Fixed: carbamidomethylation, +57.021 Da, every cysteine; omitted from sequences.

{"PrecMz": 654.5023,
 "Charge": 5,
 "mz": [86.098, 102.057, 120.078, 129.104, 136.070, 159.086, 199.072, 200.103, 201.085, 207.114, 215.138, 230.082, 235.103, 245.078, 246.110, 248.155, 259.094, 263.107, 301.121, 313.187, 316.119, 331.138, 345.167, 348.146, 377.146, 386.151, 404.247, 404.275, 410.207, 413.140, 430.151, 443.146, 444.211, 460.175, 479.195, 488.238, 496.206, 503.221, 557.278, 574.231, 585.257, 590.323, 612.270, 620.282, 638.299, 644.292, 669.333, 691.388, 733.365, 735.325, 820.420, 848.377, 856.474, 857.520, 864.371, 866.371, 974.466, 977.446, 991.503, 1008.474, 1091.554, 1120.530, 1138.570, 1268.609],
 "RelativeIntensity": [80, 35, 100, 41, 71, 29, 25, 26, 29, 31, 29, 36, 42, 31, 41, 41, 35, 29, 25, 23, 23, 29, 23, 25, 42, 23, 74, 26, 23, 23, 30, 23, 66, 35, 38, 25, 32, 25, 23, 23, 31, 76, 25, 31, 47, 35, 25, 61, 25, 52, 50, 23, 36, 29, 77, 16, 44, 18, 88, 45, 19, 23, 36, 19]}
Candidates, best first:
* SGTIFDNFLITNDEAYAEEFGNETWGVTK (prob. 90%)
Mass error: -4.1 ppm
Matched intensity: 35%
Source protein: Calreticulin (CALR, P27797)
Residues: 323-351
Neutral mass: 3267.475 Da
Order not fixed by the main ion series: S1-T3, I4-N7, F8-E19, G21-N22, G26-K29
Peaks accounted for: 86.10 (immonium L/I), 102.06 (immonium E), 129.10 (y1-H2O), 246.11 (b3), 377.15 (int. FDN), 404.25 (y4), 444.21 (int. ITND), 590.32 (y5), 691.39 (y6), 735.33 (b7), 820.42 (y7), 974.47 (y9-NH3), 991.50 (y9), 1091.55 (b10-NH3), 1120.53 (y10-H2O), 1138.57 (y10)

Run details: Source organism: Homo sapiens. Digest: trypsin. For these measurements the instrument was TripleTOF 5600.